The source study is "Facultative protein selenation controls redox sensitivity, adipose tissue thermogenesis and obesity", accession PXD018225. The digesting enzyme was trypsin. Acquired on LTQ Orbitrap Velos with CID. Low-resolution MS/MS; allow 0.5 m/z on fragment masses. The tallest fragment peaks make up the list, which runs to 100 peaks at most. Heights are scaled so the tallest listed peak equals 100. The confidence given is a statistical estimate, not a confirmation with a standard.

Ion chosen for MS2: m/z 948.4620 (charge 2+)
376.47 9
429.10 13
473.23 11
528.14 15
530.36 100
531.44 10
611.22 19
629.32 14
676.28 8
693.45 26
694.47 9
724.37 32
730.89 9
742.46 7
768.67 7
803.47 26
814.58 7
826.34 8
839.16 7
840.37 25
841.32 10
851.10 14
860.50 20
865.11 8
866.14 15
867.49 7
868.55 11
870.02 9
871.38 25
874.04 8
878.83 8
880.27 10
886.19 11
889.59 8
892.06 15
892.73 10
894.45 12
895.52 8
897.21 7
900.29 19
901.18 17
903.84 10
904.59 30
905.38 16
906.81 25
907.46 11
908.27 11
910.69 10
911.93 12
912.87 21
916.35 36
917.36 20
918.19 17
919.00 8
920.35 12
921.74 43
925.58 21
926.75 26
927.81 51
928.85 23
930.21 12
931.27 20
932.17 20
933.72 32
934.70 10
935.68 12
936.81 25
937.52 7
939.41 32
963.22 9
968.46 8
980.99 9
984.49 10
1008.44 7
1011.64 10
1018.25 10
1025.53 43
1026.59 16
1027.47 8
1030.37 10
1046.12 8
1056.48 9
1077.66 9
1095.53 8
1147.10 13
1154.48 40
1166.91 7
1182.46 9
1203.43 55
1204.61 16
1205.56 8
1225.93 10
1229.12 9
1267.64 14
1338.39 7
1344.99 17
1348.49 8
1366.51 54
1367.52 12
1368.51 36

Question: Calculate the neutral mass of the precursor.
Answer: Neutral mass: 1894.909 Da; formula: (m/z − 1.00728) × 2.

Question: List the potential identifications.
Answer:
* C(+125.05)AEVTLEGQM(+15.99)YPGK(+229.16): 99%

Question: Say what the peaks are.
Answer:
530.36  y3
693.45  y4
840.37  y5
968.46  y6
1025.53  y7
1154.48  y8
1267.64  y9
1368.51  y10
429.10  b3
528.14  b4
629.32  b5
742.46  b6
871.38  b7
1056.48  b9
1203.43  b10
1366.51  b11
1008.44  y7-NH3
611.22  b5-H2O
724.37  b6-H2O
1348.49  b11-H2O
939.41  prec-H2O²⁺
531.44  y3 isotope
694.47  y4 isotope
841.32  y5 isotope
1026.59  y7 isotope
1204.61  b10 isotope
1367.52  b11 isotope

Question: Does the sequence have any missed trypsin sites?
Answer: No site was missed.

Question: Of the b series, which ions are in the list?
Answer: b3, b4, b5, b6, b7, b9, b10 and b11.

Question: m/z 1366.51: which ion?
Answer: The signal at m/z 1366.51 is annotated b11: the first 11 residues (CAEVTLEGQMY), charge 1+.